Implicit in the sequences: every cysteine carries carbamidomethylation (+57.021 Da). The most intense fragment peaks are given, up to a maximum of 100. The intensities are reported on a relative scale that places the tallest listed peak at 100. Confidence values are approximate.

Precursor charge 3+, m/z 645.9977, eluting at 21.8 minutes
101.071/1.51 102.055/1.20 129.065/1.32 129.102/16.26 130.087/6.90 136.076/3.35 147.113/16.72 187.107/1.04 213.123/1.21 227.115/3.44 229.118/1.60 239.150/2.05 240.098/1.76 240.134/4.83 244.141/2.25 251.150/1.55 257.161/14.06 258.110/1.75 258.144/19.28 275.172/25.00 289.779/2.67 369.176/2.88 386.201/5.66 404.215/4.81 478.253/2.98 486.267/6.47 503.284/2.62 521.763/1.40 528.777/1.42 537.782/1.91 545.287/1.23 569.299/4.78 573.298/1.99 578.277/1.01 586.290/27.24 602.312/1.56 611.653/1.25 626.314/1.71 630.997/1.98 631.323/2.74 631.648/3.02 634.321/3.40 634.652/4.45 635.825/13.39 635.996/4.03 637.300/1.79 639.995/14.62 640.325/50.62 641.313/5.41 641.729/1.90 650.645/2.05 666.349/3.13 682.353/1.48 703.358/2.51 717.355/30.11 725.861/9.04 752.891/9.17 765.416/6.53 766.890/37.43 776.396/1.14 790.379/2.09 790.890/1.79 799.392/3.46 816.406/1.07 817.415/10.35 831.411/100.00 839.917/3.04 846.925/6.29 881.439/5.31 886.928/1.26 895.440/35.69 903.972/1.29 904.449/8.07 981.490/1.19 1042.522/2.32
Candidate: SRIESPERTDVYVEQK
How sure: very high, 99%
Calculated monoisotopic mass: 1934.9698 Da | Precursor mass error: +0.8 ppm | Bond coverage: 13 of 15 | Neutral mass: 1934.971 Da | Order not fixed by the main ion series: S1-R2, P6-E7
Peak annotations:
147.113 → y1
275.172 → y2
404.215 → y3
503.284 → y4
666.349 → y5
765.416 → y6
981.490 → y8
569.299 → y9++
682.353 → y11++
725.861 → y12++
790.379 → y13++
846.925 → y14++
244.141 → b2
486.267 → b4
573.298 → b5
799.392 → b7
478.253 → b8++
528.777 → b9++
586.290 → b10++
635.825 → b11++
717.355 → b12++
766.890 → b13++
831.411 → b14++
895.440 → b15++
129.102 → y1-H2O
130.087 → y1-NH3
257.161 → y2-H2O
258.144 → y2-NH3
386.201 → y3-H2O
227.115 → b2-NH3
886.928 → b15-NH3++
639.995 → parent-H2O+++
640.325 → parent-NH3+++
229.118 → int VE
240.098 → int EQ-H2O
258.110 → int EQ
101.071 → Imm-Q
102.055 → Imm-E
136.076 → Imm-Y

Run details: Fragmentation | HCD. Sample: chemically synthesised peptides.